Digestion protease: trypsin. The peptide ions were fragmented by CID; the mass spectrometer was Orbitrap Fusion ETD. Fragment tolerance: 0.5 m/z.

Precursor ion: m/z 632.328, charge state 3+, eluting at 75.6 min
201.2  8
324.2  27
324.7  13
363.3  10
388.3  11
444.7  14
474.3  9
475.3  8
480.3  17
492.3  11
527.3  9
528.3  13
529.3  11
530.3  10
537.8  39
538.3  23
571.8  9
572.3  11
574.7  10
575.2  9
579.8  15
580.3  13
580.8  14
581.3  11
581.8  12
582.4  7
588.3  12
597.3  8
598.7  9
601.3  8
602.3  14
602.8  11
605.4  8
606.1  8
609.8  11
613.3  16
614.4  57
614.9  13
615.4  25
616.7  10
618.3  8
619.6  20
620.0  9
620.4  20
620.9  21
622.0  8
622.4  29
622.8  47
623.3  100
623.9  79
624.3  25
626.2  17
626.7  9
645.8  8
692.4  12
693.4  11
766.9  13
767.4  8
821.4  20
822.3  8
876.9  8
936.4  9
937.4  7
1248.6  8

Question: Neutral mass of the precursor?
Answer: Subtract 1.00728 from the m/z and multiply the result by 3: 1893.962 Da.

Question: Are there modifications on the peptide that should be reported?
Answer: Yes (an iTRAQ 8-plex tag on the N-terminus).

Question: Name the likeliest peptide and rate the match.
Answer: (+304.21)-RADQLADESLESTR
ID confidence: confident

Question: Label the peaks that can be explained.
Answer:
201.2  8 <?>
324.2  27 <b3^2>
324.7  13 <?>
363.3  10 <y3>
388.3  11 <b4^2>
444.7  14 <b5^2>
474.3  9 <y4-18>
475.3  8 <?>
480.3  17 <b6^2>
492.3  11 <y4>
527.3  9 <?>
528.3  13 <?>
529.3  11 <?>
530.3  10 <?>
537.8  39 <b7^2>
538.3  23 <?>
571.8  9 <?>
572.3  11 <?>
574.7  10 <?>
575.2  9 <?>
579.8  15 <?>
580.3  13 <?>
580.8  14 <?>
581.3  11 <?>
581.8  12 <?>
582.4  7 <?>
588.3  12 <y5-17>
597.3  8 <?>
598.7  9 <?>
601.3  8 <?>
602.3  14 <b8^2>
602.8  11 <?>
605.4  8 <y5>
606.1  8 <?>
609.8  11 <?>
613.3  16 <?>
614.4  57 <?>
614.9  13 <?>
615.4  25 <?>
616.7  10 <?>
618.3  8 <?>
619.6  20 <?>
620.0  9 <?>
620.4  20 <?>
620.9  21 <?>
622.0  8 <?>
622.4  29 <?>
622.8  47 <?>
623.3  100 <?>
623.9  79 <?>
624.3  25 <?>
626.2  17 <?>
626.7  9 <precursor-18^3>
645.8  8 <b9^2>
692.4  12 <y6>
693.4  11 <?>
766.9  13 <b11^2>
767.4  8 <?>
821.4  20 <y7>
822.3  8 <y7 M+1>
876.9  8 <?>
936.4  9 <y8>
937.4  7 <?>
1248.6  8 <y11>

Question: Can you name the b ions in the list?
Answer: b3, b4, b5, b6, b7, b8, b9 and b11.

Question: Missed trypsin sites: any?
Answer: Count: 1. Location: after R1.